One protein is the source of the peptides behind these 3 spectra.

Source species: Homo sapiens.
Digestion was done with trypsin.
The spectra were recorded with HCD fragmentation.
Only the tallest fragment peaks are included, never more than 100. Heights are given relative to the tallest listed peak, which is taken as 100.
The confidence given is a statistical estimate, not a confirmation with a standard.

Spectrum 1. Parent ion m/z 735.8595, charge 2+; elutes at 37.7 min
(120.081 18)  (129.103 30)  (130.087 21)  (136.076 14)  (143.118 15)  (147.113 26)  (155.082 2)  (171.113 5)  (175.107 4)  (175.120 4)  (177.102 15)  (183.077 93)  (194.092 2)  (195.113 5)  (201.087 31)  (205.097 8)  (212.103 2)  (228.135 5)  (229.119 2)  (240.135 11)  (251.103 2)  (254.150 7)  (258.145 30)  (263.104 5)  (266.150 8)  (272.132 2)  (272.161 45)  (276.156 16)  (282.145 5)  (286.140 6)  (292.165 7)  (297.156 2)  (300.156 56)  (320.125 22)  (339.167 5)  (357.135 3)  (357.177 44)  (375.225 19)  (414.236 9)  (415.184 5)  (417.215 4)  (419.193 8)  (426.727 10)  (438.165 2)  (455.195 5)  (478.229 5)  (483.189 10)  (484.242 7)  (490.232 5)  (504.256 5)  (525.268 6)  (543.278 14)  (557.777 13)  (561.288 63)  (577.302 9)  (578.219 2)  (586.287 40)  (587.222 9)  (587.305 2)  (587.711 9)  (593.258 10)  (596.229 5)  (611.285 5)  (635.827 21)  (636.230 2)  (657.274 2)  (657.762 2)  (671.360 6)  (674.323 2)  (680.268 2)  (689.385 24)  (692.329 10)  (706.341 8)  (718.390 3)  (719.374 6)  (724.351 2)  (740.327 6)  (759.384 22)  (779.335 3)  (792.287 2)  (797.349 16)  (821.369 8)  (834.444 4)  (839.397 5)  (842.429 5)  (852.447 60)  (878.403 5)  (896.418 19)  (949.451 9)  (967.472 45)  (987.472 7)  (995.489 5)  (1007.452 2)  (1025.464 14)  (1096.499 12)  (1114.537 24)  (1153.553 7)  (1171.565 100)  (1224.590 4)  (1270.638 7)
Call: [Acetyl]-SAVGFDYKGEVEK
Confidence: near certain
Identified fragments: 120.081 is F immonium, 129.103 is y1-H2O, 130.087 is y1-NH3, 136.076 is Y immonium, 143.118 is internal-AV-CO, 147.113 is y1, 171.113 is internal-AV, 177.102 is internal-GF-CO, 183.077 is b2-H2O, 201.087 is b2, 205.097 is internal-GF, 228.135 is internal-AVG, 229.119 is internal-EV, 258.145 is y2-H2O, 263.104 is internal-FD, 272.161 is a3, 276.156 is y2, 282.145 is b3-H2O, 286.140 is internal-GEV, 292.165 is internal-YK, 300.156 is b3, 320.125 is internal-GFD, 339.167 is b4-H2O, 357.177 is b4, 375.225 is y3, 414.236 is internal-KGEV, 415.184 is internal-GEVE, 419.193 is internal-VGFD, 426.727 is y7++, 478.229 is internal-YKGE, 483.189 is internal-GFDY, 484.242 is y8++, 543.278 is y5-H2O, 557.777 is y9++, 561.288 is y5, 586.287 is y10++, 635.827 is y11++, 689.385 is y6, 834.444 is y7-H2O, 852.447 is y7, 949.451 is b9-H2O, 967.472 is y8, 1096.499 is b10, 1114.537 is y9, 1153.553 is y10-H2O, 1171.565 is y10, 1270.638 is y11

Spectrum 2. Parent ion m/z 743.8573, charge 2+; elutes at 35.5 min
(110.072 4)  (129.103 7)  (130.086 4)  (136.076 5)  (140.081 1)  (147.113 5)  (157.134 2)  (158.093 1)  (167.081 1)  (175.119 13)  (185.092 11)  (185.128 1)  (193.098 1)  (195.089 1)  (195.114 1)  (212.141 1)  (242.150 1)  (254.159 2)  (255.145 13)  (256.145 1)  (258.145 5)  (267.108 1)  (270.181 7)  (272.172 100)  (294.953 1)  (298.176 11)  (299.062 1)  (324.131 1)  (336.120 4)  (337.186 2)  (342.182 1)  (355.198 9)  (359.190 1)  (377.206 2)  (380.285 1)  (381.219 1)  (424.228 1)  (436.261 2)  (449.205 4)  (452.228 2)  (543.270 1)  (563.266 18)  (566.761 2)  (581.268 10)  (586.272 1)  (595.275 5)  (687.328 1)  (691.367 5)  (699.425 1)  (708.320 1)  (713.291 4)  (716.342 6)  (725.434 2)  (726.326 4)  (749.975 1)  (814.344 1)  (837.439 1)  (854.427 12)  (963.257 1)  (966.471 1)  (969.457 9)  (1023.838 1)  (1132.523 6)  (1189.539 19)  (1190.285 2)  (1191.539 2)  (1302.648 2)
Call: [Acetyl]-AALGYDYKGETEK
Confidence: near certain
Identified fragments: 129.103 is y1-H2O, 130.086 is y1-NH3, 136.076 is Y immonium, 147.113 is y1, 167.081 is b2-H2O, 185.092 is b2, 242.150 is internal-ALG, 258.145 is y2-H2O, 270.181 is a3, 298.176 is b3, 336.120 is internal-GYD, 337.186 is b4-H2O, 355.198 is b4, 359.190 is y3-H2O, 377.206 is y3, 449.205 is internal-LGYD, 563.266 is y5, 566.761 is y9++, 586.272 is y10-H2O++, 595.275 is y10++, 687.328 is y12++, 691.367 is y6, 854.427 is y7, 969.457 is y8, 1132.523 is y9, 1189.539 is y10

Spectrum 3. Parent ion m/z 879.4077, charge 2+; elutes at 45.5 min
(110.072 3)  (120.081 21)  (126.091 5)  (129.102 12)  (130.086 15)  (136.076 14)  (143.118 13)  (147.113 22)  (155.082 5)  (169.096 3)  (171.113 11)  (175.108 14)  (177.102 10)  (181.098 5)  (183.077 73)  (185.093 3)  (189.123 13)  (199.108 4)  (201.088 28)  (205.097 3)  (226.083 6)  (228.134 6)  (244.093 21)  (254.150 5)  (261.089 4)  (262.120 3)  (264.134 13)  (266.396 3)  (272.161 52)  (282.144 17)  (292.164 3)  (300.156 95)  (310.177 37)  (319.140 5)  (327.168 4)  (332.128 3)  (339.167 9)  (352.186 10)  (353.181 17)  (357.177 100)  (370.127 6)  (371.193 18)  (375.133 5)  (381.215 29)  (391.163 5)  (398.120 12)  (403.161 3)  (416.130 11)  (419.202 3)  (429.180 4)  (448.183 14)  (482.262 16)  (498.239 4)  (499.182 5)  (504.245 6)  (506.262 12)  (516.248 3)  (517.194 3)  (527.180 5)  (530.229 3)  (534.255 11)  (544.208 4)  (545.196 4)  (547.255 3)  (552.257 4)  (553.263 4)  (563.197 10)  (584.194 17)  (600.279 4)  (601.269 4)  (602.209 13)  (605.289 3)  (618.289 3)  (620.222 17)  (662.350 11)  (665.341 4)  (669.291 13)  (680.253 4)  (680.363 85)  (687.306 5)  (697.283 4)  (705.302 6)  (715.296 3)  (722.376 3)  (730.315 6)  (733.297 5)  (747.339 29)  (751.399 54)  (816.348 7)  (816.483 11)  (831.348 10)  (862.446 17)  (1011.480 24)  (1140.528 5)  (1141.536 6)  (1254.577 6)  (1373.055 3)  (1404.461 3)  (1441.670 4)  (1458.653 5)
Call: [Acetyl]-SAVGFNEMEAPTTAYK
Confidence: near certain
Identified fragments: 120.081 is F immonium, 129.102 is y1-H2O, 130.086 is y1-NH3, 136.076 is Y immonium, 143.118 is internal-AV-CO, 147.113 is y1, 169.096 is internal-AP, 171.113 is internal-AV, 177.102 is internal-GF-CO, 181.098 is internal-PT-H2O, 183.077 is b2-H2O, 199.108 is internal-PT, 201.088 is b2, 205.097 is internal-GF, 226.083 is internal-NE-H2O, 228.134 is internal-AVG, 244.093 is internal-NE, 261.089 is internal-EM, 262.120 is internal-FN, 272.161 is a3, 282.144 is b3-H2O, 292.164 is y2-H2O, 300.156 is b3, 310.177 is y2, 319.140 is internal-GFN, 332.128 is internal-MEA, 339.167 is b4-H2O, 357.177 is b4, 371.193 is internal-APTT, 375.133 is internal-NEM, 381.215 is y3, 391.163 is internal-FNE, 429.180 is internal-MEAP, 448.183 is internal-GFNE, 482.262 is y4, 504.245 is b5, 534.255 is internal-PTTAY, 600.279 is b6-H2O, 601.269 is b6-NH3, 618.289 is b6, 662.350 is y6-H2O, 680.363 is y6, 747.339 is b7, 751.399 is y7, 1011.480 is y9, 1140.528 is y10, 1141.536 is y10 isotope, 1254.577 is y11, 1458.653 is y13

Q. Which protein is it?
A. Hematopoietic lineage cell-specific protein (HCLS1, P14317).

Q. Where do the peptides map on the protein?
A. SAVGFDYKGEVEK (134-146), AALGYDYKGETEK (171-183), SAVGFNEMEAPTTAYK (208-223).

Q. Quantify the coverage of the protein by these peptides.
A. Of 486 residues, they cover 42 (9%).